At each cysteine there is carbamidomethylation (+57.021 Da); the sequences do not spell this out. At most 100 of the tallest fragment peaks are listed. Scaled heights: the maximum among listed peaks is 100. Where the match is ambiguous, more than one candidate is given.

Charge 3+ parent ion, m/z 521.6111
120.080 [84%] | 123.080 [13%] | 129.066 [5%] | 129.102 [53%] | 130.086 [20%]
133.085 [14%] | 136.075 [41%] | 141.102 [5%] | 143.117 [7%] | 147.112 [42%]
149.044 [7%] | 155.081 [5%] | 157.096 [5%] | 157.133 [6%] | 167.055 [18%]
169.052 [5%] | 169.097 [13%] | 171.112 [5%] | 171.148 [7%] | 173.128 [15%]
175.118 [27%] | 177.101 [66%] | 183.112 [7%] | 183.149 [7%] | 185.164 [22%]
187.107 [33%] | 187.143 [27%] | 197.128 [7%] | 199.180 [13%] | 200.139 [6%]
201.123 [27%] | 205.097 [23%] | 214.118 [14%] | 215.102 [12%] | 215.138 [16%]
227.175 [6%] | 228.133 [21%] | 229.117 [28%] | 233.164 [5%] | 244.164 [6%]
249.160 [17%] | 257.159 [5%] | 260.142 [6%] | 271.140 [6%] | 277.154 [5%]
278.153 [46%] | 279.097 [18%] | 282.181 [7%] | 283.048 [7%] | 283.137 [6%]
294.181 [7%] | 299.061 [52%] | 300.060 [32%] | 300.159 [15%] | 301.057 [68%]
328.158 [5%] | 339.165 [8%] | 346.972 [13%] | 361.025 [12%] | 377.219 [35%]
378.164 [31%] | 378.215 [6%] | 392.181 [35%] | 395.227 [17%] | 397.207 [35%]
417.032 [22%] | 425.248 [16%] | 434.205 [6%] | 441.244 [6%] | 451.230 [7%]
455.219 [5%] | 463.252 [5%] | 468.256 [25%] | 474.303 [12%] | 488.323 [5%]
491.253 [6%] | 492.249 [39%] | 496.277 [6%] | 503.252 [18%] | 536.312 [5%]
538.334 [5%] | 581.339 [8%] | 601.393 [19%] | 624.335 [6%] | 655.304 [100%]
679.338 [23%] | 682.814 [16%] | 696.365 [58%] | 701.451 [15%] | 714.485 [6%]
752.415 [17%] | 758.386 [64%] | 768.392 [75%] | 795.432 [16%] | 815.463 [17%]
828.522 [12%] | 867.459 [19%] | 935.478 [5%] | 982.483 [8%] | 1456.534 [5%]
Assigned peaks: y(1)-H2O (129.102); y(1)-NH3 (130.086); imm Y (136.075); y(1) (147.112); y(2)-H2O (260.142); y(2) (278.153); int(PAL) (282.181); b(2)-NH3 (283.137); y(5)^2+ (328.158); y(3) (377.219); int(YDV) (378.164); int(LYD) (392.181); int(PALD) (397.207); b(4)-NH3 (451.230); b(4) (468.256); y(4) (492.249); int(PALDV) (496.277); b(5) (581.339); y(5) (655.304); b(6)-NH3 (679.338); b(6) (696.365); y(6) (768.392); b(7) (795.432); y(7) (867.459); y(8) (982.483)
Putative peptide: (+43.01)-KQPALDVLYDVMK
Confidence: near certain
Calculated monoisotopic mass: 1561.8174 Da; Precursor mass error: -3.8 ppm; Protein match: Eukaryotic translation initiation factor 3 subunit A (EIF3A, Q14152); Neutral mass: 1561.811 Da

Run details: Organism: Homo sapiens. Digestion enzyme: trypsin. How were the ions fragmented? By HCD.